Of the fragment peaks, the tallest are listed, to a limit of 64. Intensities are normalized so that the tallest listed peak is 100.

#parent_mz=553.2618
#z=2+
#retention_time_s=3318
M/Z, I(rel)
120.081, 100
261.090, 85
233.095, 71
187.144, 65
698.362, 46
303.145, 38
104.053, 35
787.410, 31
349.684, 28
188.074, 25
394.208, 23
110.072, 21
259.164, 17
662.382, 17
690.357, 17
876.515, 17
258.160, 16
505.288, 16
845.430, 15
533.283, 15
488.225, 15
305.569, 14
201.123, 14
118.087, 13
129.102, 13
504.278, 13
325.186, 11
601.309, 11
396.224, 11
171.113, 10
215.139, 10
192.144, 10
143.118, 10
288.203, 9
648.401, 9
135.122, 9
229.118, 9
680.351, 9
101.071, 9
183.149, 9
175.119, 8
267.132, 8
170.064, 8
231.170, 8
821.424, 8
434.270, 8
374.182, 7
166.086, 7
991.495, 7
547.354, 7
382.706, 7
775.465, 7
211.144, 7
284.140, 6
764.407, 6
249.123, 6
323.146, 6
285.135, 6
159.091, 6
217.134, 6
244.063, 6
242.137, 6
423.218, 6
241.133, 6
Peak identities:
* 166.09 = y1 +F
* 303.15 = y2 +H
* 374.18 = y3 +A
* 488.23 = y4 +N
* 601.31 = y5 +L
* 698.36 = y6 +P
* 349.68 = y6++
* 845.43 = y7 +F
* 423.22 = y7++
* 261.09 = b2 +ME
* 285.14 = y2-H2O
* 233.10 = a2
* 183.15 = internal PL-CO
* 211.14 = internal PL
* 323.15 = internal NAH
* 325.19 = internal PLN
* 396.22 = internal PLNA
* 533.28 = internal PLNAH
* 104.05 = imm(M)
* 110.07 = imm(H)
* 120.08 = imm(F)
Peptide: MEFPLNAHF (confident)
PTMs: none; Calculated mass: 1104.5063 Da; Mass error: +2.5 ppm; Explained intensity: 51%; Backbone bonds with an ion: 7 of 8; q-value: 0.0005; Source protein: Collagen alpha-3(VI) chain (Col6a3, E9PWQ3); Location: 1279-1287; Neutral mass: 1104.509 Da; Order not fixed by the main ion series: M1-E2

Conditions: The sample analysed here came from Mus musculus. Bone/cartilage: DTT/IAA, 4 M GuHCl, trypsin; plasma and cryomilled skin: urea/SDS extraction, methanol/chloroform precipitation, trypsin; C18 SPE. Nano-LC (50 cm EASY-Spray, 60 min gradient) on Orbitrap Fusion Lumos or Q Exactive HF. The sample: treatment: pulsed SILAC heavy lysine diet. Proteolysis: trypsin. Fragmentation was carried out by HCD.